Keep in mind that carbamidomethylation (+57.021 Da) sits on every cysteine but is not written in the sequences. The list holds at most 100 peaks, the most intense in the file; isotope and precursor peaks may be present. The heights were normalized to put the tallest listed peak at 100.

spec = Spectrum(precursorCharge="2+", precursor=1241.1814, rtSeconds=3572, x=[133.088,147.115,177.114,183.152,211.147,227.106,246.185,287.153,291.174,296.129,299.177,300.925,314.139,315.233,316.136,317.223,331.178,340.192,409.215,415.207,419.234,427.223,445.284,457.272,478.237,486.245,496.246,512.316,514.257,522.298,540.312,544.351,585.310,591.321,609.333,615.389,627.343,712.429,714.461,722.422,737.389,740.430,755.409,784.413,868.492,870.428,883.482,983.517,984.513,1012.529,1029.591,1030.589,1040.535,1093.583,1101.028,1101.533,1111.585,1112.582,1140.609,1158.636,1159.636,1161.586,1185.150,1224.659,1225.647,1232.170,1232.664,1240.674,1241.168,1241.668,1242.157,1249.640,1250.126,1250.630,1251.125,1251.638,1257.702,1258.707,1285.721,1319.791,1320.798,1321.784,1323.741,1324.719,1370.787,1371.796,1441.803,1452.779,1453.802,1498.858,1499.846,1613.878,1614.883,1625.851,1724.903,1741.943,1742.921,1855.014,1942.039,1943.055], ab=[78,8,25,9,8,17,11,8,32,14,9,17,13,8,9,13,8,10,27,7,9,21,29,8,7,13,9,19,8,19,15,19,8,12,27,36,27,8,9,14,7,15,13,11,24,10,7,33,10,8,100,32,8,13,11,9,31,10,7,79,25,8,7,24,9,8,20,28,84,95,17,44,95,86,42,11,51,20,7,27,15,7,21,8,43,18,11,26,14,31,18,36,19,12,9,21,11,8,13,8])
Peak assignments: 147.115 is y1 +K; 246.185 is y2 +V; 317.223 is y3 +A; 445.284 is y4 +Q; 544.351 is y5 +V; 615.389 is y6 +A; 714.461 is y7 +V; 1029.591 is y10 +PM[+15.9949]A; 1158.636 is y11 +E; 1257.702 is y12 +V; 1370.787 is y13 +L; 1498.858 is y15 +GA; 1613.878 is y16 +D; 1741.943 is y17 +Q; 1855.014 is y18 +L; 1942.039 is y19 +S; 211.147 is b2 +LP; 340.192 is b3 +E; 427.223 is b4 +S; 540.312 is b5 +L; 627.343 is b6 +S; 740.430 is b7 +L; 868.492 is b8 +Q; 983.517 is b9 +D; 1040.535 is b10 +G; 1111.585 is b11 +A; 1224.659 is b12 +L; 1323.741 is b13 +V; 1452.779 is b14 +E; 1140.609 is y11-H2O; 1724.903 is y17-NH3; 409.215 is b4-H2O; 522.298 is b5-H2O; 609.333 is b6-H2O; 722.422 is b7-H2O; 1093.583 is b11-H2O; 183.152 is a2; 512.316 is a5; 712.429 is a7; 1232.170 is prec-H2O++; 1232.664 is prec-NH3++; 227.106 is int(PE); 296.129 is int(PES-H2O); 299.177 is int(AVQ); 314.139 is int(PES); 316.136 is int(PM[+15.9949]A); 415.207 is int(PM[+15.9949]AV); 486.245 is int(PM[+15.9949]AVA); 514.257 is int(PESLS); 984.513 is b9 isotope; 1030.589 is y10 isotope; 1112.582 is b11 isotope; 1159.636 is y11 isotope; 1258.707 is y12 isotope; 1371.796 is y13 isotope; 1614.883 is y16 isotope; 1943.055 is y19 isotope
Likeliest peptide: LPESLSLQDGALVEPM[+15.9949]AVAVQAVK - 99%
PTMs: oxidation on M16; Precursor error: +11.5 ppm; Cleavages seen: 20 of 23; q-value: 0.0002; Observed mass: 2480.348 Da; Order taken from the database: L1-P2, P15-A17

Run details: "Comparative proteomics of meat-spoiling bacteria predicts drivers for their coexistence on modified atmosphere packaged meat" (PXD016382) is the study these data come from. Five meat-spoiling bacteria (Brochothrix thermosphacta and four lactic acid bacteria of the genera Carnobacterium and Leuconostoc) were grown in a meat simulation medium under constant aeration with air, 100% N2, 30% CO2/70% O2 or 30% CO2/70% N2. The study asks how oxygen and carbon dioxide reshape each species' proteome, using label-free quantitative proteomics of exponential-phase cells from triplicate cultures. The sample: material: bacterial cells; medium: meat simulation medium; time: exponential growth phase. The peptides result from digestion with trypsin. The peptide ions were fragmented by HCD; the mass spectrometer was Q Exactive HF-X.